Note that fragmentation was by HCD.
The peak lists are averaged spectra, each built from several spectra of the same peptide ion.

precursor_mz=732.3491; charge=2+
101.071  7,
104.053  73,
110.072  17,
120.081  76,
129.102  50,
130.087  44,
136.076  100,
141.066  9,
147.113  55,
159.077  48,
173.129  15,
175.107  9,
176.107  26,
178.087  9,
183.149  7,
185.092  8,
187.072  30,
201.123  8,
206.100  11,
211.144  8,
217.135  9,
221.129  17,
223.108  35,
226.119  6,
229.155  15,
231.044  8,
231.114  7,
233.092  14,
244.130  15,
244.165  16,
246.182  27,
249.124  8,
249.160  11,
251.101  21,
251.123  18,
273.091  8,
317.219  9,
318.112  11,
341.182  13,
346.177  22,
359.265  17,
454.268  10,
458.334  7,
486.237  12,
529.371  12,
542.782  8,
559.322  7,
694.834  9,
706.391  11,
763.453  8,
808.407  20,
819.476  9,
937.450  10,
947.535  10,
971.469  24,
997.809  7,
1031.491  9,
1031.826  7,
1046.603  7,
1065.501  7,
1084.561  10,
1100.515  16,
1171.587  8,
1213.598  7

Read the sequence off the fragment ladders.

Precursor record: m/z 732.3491 | charge 2+ | neutral mass 1462.684 Da.

In the y series, reading runs from the C-terminus and begins at water plus a proton (19.018):
y1 147.113: +128.095 = K
y2 246.182: +99.069 = V
y3 359.265: +113.083 = L/I
y4 458.334: +99.069 = V
y5 529.371: +71.037 = A
y6 937.450: +408.079 = C(+305.07)
y7 1100.515: +163.065 = Y
y8 1213.598: +113.083 = L/I
Whole peptide (MH+) minus the last y ion: 250.09 = a gap consistent with C + F, or S + Y

The steps fix [250.09 Da]LYC[Glutathione]AVLVK, where a mass stands for residues that they leave open. Mass does not tell L from I, so L stands for either.

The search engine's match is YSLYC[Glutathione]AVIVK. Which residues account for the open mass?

Gap 250.09 -> YS (250.095)
Whole peptide: calculated 1462.684 Da, measured 1462.684.

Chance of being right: 99%
Ions assigned: 129.102 y1-H2O | 130.087 y1-NH3 | 136.076 Imm-Y | 147.113 y1 | 223.108 a2 | 229.155 y2-NH3 | 233.092 b2-H2O | 246.182 y2 | 251.101 b2 | 346.177 b3-H2O | 359.265 y3 | 458.334 y4 | 529.371 y5 | 937.450 y6 | 1100.515 y7 | 1213.598 y8